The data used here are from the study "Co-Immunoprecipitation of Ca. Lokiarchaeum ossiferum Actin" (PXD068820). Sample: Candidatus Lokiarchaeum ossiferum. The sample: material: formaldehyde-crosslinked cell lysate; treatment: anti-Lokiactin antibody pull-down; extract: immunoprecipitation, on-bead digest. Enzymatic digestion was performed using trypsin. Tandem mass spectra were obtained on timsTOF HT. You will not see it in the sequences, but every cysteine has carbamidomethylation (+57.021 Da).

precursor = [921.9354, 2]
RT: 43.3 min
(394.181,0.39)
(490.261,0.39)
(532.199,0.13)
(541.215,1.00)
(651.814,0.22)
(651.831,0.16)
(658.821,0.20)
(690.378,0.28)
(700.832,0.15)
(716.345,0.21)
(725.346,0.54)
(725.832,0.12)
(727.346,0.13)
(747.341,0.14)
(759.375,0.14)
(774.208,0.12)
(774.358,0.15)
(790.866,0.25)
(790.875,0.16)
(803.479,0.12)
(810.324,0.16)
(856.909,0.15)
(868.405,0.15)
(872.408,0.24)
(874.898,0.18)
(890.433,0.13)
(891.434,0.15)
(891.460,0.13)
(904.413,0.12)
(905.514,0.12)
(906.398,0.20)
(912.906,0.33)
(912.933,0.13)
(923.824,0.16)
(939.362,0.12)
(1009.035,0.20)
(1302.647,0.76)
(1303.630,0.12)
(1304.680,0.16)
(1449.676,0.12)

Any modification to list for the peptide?
Yes. To report: oxidation on M4.

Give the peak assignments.
490.261 -> y4; 690.378 -> y6; 1302.647 -> y12; 651.831 -> y12²⁺; 1449.676 -> y13; 725.346 -> y13²⁺; 790.866 -> y14²⁺; 872.408 -> y15²⁺; 394.181 -> b3; 541.215 -> b4; 810.324 -> b7; 939.362 -> b8; 716.345 -> y13-H2O²⁺; 912.933 -> prec-H2O²⁺

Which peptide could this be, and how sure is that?
VYMM[+15.9949]PDGETITVSVER
Reliability: confident, 99%
Alternatives: none

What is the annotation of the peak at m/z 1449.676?
m/z 1449.676, ion y13, the last 13 residues (MPDGETITVSVER), charge 1+.

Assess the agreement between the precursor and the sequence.
m/z (calc) = 921.9342; error = +1.3 ppm.

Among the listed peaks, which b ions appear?
b3, b4, b7 and b8.